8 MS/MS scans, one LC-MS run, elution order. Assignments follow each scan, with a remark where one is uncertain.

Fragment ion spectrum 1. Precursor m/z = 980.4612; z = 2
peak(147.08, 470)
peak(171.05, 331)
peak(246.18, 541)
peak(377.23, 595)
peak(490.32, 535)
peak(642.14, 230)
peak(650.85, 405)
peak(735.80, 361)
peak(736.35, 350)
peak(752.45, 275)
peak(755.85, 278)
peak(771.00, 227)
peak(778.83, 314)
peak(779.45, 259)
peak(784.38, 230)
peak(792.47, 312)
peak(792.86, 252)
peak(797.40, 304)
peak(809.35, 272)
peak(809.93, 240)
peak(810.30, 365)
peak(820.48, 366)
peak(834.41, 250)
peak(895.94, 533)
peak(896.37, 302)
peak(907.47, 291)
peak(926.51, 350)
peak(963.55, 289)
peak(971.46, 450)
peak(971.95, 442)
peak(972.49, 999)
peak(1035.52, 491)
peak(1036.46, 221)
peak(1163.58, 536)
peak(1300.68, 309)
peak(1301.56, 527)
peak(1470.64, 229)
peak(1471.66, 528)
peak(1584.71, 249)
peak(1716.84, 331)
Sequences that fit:
#1 AVGDDTTHQNTTNDLMVK [firm]
Modified residues: none
Molecular formula: C79H130N24O32S
Calculated monoisotopic mass: 1958.9004 Da
Matched intensity: 51%
Bond coverage: 10 of 17
Source protein: uroporphyrinogen-III C-methyltransferase (Nmar_0492, A9A1A2)
Observed mass: 1958.908 Da
Residues whose order the peaks leave open: A1-V2, G3-D4, D5-T7, N10-T11, T12-D14
Interpreted peaks: 147.08 (y1); 171.05 (b2); 246.18 (y2); 377.23 (y3); 490.32 (y4); 642.14 (b7-H2O or y11-H2O²⁺); 650.85 (y11²⁺); 735.80 (b14²⁺); 779.45 (b8-H2O); 792.47 (b15²⁺); 797.40 (b8); 809.35 (y14²⁺); 820.48 (y7); 907.47 (b9-H2O or b17²⁺); 971.46 (precursor-H2O²⁺); 1035.52 (y9); 1036.46 (y9 M+1); 1163.58 (y10); 1300.68 (y11); 1470.64 (b14)

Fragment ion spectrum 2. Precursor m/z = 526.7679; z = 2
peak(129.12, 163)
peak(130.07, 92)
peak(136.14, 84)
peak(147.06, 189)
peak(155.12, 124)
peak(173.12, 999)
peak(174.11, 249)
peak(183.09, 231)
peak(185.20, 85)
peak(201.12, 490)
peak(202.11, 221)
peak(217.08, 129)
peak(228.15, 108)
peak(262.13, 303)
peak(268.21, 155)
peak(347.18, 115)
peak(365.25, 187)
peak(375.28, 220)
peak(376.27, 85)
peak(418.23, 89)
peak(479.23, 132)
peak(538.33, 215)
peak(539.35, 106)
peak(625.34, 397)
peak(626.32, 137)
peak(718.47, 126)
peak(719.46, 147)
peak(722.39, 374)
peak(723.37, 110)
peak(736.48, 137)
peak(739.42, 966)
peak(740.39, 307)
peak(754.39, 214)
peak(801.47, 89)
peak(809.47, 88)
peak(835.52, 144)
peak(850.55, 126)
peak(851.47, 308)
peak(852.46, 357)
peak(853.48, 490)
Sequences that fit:
#1 EAINSYLDK [firm]
Modified residues: none
Molecular formula: C46H73N11O17
Calculated monoisotopic mass: 1051.5186 Da
Matched intensity: 60%
Bond coverage: 7 of 8
Source protein: Uncharacterized protein (Nmar_1739, A9A2V8)
Observed mass: 1051.521 Da
Residues whose order the peaks leave open: E1-A2
Interpreted peaks: 129.12 (y1-H2O); 136.14 (immonium Y); 147.06 (y1); 173.12 (a2); 183.09 (b2-H2O); 201.12 (b2); 262.13 (y2); 375.28 (y3); 538.33 (y4); 625.34 (y5); 626.32 (y5 M+1); 722.39 (y6-NH3); 723.37 (y6-NH3 M+1); 739.42 (y6); 740.39 (y6 M+1); 852.46 (y7)

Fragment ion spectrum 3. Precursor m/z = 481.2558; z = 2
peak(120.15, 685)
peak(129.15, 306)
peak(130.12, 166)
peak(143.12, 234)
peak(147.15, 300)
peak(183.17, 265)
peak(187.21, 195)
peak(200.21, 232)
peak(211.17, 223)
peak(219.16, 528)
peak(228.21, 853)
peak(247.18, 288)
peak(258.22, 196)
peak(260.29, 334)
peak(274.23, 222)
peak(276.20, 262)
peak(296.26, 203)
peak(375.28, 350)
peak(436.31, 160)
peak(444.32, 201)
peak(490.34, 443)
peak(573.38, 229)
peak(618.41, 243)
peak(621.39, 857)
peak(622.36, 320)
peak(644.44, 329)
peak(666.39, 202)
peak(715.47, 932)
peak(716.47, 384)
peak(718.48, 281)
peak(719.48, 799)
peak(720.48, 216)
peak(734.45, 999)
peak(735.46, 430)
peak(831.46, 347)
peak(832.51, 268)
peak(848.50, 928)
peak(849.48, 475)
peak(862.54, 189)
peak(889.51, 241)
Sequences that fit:
#1 INIMDVEK [firm]
Modified residues: none
Molecular formula: C41H72N10O14S
Calculated monoisotopic mass: 960.4950 Da
Matched intensity: 48%
Bond coverage: 7 of 7
Source protein: Fructose-1,6-bisphosphate aldolase/phosphatase (fbp, A9A3J9)
Observed mass: 960.497 Da
Residues whose order the peaks leave open: none
Interpreted peaks: 129.15 (y1-H2O); 147.15 (y1); 200.21 (a2); 211.17 (b2-NH3); 228.21 (b2); 258.22 (y2-H2O); 276.20 (y2); 375.28 (y3); 444.32 (a4); 490.34 (y4); 621.39 (y5); 622.36 (y5 M+1); 734.45 (y6); 735.46 (y6 M+1); 848.50 (y7); 849.48 (y7 M+1)

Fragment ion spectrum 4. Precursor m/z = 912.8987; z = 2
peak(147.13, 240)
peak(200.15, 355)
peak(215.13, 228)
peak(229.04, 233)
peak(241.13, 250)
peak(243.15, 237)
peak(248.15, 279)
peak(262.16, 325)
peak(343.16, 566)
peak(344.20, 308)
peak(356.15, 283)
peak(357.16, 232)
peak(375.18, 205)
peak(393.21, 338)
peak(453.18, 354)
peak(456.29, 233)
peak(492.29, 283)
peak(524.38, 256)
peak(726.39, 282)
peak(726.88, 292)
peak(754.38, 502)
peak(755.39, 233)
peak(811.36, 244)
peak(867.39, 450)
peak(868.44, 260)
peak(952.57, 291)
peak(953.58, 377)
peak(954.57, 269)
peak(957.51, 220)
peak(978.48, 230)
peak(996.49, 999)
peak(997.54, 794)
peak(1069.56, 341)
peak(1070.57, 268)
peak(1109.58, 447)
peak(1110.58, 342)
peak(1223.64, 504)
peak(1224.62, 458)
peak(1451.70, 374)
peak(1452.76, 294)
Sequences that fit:
#1 EEDPMNIEIDDFETK [firm]
Modified residues: none
Molecular formula: C77H117N17O32S
Calculated monoisotopic mass: 1823.7771 Da
Matched intensity: 59%
Bond coverage: 9 of 14
Source protein: Small ribosomal subunit protein uS2 (rps2, A9A428)
Observed mass: 1823.783 Da
Residues whose order the peaks leave open: E1-D3, P4-M5, F12-E13
Interpreted peaks: 147.13 (y1); 241.13 (b2-H2O); 248.15 (y2); 356.15 (b3-H2O); 453.18 (b4-H2O); 524.38 (y4); 726.39 (y12²⁺); 754.38 (y6); 755.39 (y6 M+1); 811.36 (b7-H2O); 867.39 (y7); 868.44 (y7 M+1); 978.48 (y8-H2O); 996.49 (y8); 997.54 (y8 M+1); 1109.58 (y9); 1110.58 (y9 M+1); 1223.64 (y10); 1224.62 (y10 M+1); 1451.70 (y12); 1452.76 (y12 M+1)

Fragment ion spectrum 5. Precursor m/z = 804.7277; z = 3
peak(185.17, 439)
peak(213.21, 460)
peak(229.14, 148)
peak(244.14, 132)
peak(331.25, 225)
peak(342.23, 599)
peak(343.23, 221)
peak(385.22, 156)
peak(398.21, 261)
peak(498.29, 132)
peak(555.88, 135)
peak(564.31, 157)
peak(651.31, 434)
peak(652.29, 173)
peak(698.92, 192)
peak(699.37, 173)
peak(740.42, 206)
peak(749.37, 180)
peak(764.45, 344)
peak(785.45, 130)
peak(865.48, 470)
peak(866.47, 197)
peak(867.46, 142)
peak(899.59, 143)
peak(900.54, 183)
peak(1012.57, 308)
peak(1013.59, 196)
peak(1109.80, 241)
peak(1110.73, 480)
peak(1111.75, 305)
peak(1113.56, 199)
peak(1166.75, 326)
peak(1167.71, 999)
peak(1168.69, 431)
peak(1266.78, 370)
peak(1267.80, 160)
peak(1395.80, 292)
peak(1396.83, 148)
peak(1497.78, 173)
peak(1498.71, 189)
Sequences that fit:
#1 GASSIVTGEIPASETFTLSEEMR [good]
Modified residues: none
Molecular formula: C102H166N26O39S
Calculated monoisotopic mass: 2411.1526 Da
Matched intensity: 38%
Bond coverage: 7 of 22
Source protein: Elongation factor 2 (fusA, A9A4F5)
Observed mass: 2411.161 Da
Residues whose order the peaks leave open: G1-I10, P11-E14, E20-R23
Interpreted peaks: 398.21 (b5-H2O); 564.31 (y4); 651.31 (y5); 652.29 (y5 M+1); 740.42 (y13-H2O²⁺); 749.37 (y13²⁺); 764.45 (y6); 785.45 (b9-NH3); 865.48 (y7); 866.47 (y7 M+1); 1012.57 (y8); 1013.59 (y8 M+1); 1110.73 (b22-H2O²⁺); 1113.56 (y9); 1497.78 (y13); 1498.71 (y13 M+1)

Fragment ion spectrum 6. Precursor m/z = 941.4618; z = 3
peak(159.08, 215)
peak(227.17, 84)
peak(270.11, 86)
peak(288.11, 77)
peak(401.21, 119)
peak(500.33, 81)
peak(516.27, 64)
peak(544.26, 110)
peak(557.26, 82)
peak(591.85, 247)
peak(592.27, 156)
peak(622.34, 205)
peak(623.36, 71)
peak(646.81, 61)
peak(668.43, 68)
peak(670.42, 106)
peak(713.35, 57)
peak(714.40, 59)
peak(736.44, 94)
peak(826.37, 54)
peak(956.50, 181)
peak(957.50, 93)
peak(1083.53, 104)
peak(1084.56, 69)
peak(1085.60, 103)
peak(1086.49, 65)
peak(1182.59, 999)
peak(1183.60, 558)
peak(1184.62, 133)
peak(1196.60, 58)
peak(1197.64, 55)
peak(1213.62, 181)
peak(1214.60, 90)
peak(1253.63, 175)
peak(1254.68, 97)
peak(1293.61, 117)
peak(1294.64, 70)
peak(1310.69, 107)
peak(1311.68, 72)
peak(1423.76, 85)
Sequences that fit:
#1 ASELVGISNDNLWLQPEGYNPSGSFK [firm]
Modified residues: none
Molecular formula: C126H188N32O42
Calculated monoisotopic mass: 2821.3559 Da
Matched intensity: 76%
Bond coverage: 13 of 25
Source protein: Threonine synthase (Nmar_0833, A9A5L8)
Observed mass: 2821.364 Da
Residues whose order the peaks leave open: A1-E3, S8-L12, G18-Y19, P21-K26
Interpreted peaks: 270.11 (b3-H2O); 288.11 (b3); 401.21 (b4); 500.33 (b5); 557.26 (b6); 591.85 (y11²⁺); 622.34 (y6); 623.36 (y6 M+1); 670.42 (b7); 736.44 (y7); 956.50 (y9); 957.50 (y9 M+1); 1083.53 (b11-NH3); 1084.56 (b11-NH3 M+1); 1085.60 (y10); 1086.49 (y10 M+1); 1182.59 (y11); 1183.60 (y11 M+1); 1196.60 (b12-NH3); 1197.64 (b12-NH3 M+1); 1213.62 (b12); 1214.60 (b12 M+1); 1293.61 (y12-NH3); 1294.64 (y12-NH3 M+1); 1310.69 (y12); 1311.68 (y12 M+1); 1423.76 (y13)

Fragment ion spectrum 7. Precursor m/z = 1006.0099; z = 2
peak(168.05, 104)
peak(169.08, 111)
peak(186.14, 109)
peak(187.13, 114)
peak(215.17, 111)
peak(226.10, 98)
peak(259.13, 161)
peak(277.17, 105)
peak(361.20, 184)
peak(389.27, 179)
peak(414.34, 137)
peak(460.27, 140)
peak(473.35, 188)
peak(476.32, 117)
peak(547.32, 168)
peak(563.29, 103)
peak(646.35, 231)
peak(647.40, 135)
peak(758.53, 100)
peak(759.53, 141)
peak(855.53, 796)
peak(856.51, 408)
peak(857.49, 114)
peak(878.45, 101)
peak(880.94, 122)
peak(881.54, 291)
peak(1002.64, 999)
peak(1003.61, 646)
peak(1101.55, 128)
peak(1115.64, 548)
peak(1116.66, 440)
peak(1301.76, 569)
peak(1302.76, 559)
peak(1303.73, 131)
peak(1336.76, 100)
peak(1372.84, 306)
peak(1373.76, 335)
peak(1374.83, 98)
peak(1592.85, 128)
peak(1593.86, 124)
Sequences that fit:
#1 YSPAGYAWIFPLGDNIAR [firm]
Modified residues: none
Molecular formula: C96H135N23O25
Calculated monoisotopic mass: 2009.9999 Da
Matched intensity: 65%
Bond coverage: 10 of 17
Source protein: Geranylgeranyl reductase (Nmar_0631, A9A398)
Observed mass: 2010.005 Da
Residues whose order the peaks leave open: Y1-S2, P3-A4, L12-D14, N15-R18
Interpreted peaks: 473.35 (y4); 476.32 (b5); 758.53 (y7); 759.53 (y13-H2O²⁺); 855.53 (y8); 856.51 (y8 M+1); 878.45 (b8-H2O); 880.94 (y16²⁺); 1002.64 (y9); 1003.61 (y9 M+1); 1115.64 (y10); 1116.66 (y10 M+1); 1301.76 (y11); 1302.76 (y11 M+1); 1372.84 (y12); 1592.85 (y14); 1593.86 (y14 M+1)

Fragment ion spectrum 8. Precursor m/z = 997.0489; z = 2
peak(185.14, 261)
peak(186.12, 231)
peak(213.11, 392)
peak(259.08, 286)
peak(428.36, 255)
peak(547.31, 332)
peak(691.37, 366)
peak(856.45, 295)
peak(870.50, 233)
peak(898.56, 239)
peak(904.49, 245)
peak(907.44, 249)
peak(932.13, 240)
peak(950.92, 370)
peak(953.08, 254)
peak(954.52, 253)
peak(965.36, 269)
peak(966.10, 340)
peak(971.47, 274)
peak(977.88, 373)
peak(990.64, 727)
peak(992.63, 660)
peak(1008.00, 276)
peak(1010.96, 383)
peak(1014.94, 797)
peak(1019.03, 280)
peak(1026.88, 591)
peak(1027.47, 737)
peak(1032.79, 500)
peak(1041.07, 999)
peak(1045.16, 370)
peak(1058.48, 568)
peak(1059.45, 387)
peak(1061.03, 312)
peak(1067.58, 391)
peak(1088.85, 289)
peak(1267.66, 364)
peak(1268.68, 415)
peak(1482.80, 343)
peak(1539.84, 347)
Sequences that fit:
#1 VIIEGTLSNYVITQDSLK [tentative]
Observed mass: 1992.083 Da
Interpreted peaks: 185.14 (a2); 213.11 (b2); 691.37 (y6); 1267.66 (y11)

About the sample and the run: Source organism: Nitrosopumilus maritimus SCM1. The study asks how growth temperature and iron availability interact to shape iron requirements and iron use efficiency in the marine ammonia-oxidizing archaeon Nitrosopumilus maritimus SCM1. Cultures were grown at 23, 27 and 32 °C under low-iron (250 nM) and high-iron (1.25 µM) conditions, and whole-cell proteomes were compared. The sample: strain: SCM1; material: whole cells; medium: trace metal clean medium with 1 mM ammonia. Protease used: trypsin. Data acquired on Orbitrap Fusion. Fragments were measured at unit resolution, so match them within 0.5 m/z.